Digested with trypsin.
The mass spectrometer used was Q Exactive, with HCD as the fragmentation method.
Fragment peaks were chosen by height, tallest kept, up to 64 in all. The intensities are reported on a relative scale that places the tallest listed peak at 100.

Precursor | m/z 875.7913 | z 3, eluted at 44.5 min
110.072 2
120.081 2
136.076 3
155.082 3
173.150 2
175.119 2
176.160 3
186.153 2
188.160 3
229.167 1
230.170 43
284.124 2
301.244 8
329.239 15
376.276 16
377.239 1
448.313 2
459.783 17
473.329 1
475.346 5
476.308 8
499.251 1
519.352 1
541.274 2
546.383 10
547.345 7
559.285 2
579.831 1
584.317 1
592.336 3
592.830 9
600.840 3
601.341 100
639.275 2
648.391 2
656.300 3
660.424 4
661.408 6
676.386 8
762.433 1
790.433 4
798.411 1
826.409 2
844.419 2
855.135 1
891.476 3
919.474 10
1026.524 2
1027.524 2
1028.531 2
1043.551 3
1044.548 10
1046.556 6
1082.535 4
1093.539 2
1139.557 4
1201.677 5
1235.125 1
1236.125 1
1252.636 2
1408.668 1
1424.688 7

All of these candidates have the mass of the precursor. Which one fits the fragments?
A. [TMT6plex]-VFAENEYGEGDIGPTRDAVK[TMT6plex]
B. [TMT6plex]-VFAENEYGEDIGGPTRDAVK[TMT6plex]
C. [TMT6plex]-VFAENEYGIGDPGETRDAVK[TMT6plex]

[TMT6plex]-VFAENEYGIGDPGETRDAVK[TMT6plex], choice C. Compare the matched b and y ions: 13 for A, 13 for B and 17 for C.

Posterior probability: 99%
Ions assigned:
* 601.34 = y9^2
* 230.17 = whole tag
* 459.78 = y6^2
* 376.28 = y1
* 329.24 = b1
* 546.38 = y3
* 919.47 = b6
* 592.83 = y9-NH3^2
* 476.31 = b2
* 301.24 = a1
* 676.39 = b4
* 1424.69 = b11
* 547.35 = b3
* 661.41 = y4
* 1201.68 = y9
* 475.35 = y2
* 790.43 = b5
* 1139.56 = b8
* 1082.54 = b7
* 656.30 = internal PGETRD
* 155.08 = internal PG
* 891.48 = a6
* 592.34 = y9-H2O^2
* 136.08 = imm Y
* 120.08 = imm F
* 284.12 = internal PGE
* 541.27 = internal PGETR
* 648.39 = a4
* 1252.64 = b9
* 448.31 = a2
* 762.43 = a5
* 519.35 = a3